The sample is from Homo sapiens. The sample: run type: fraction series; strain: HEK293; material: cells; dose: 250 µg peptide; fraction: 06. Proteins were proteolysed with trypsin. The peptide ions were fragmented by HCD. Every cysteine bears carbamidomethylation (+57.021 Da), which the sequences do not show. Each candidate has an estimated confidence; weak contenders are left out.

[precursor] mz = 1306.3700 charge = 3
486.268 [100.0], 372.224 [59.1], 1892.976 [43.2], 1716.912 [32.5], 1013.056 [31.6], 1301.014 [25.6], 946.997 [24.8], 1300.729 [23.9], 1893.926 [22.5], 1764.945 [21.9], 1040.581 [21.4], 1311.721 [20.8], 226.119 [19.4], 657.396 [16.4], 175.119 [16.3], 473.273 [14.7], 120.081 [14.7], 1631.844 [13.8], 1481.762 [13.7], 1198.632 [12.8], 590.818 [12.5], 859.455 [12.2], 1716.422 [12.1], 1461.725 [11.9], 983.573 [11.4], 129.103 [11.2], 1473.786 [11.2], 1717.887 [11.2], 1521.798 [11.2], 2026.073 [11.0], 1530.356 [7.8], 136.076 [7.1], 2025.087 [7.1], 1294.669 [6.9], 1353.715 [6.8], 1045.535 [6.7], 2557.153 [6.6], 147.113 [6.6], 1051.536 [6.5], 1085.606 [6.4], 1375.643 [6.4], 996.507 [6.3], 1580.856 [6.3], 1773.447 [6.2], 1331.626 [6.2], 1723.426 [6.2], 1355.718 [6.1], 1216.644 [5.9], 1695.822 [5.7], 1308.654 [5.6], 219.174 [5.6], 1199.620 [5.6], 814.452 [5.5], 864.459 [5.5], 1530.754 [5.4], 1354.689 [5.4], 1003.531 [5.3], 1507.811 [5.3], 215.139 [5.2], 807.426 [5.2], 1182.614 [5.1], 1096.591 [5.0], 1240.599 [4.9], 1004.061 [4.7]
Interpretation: RLTDPGLSSLSALSTQVANLPNTVQHMLLSDALTPQK, probability 0.90
Mods: none; Molecular formula: C169H286N48O56S; Mass error: +3.9 ppm; Organism: Homo sapiens; Neutral mass: 3916.088 Da
Peaks accounted for: 147.113: y1; 372.224: y3; 473.273: y4; 657.396: y6; 859.455: y8; 1085.606: y10; 1216.644: y11; 1353.715: y12; 1481.762: y13; 1580.856: y14; 1892.976: y17; 946.997: y17²⁺; 1003.531: y18²⁺; 1716.422: y33²⁺; 486.268: b4; 1040.581: b10; 1198.632: b12; 1311.721: b13; 814.452: b16²⁺; 2025.087: b20; 1013.056: b20²⁺; 1773.447: b34²⁺; 129.103: y1-H2O; 1199.620: y11-NH3; 1294.669: y24-H2O²⁺; 590.818: b12-H2O²⁺; 1004.061: b20-H2O²⁺; 1764.945: b34-NH3²⁺; 215.139: internal-LT; 226.119: internal-PQ; 1716.912: y33²⁺ M+1; 2026.073: b20 M+1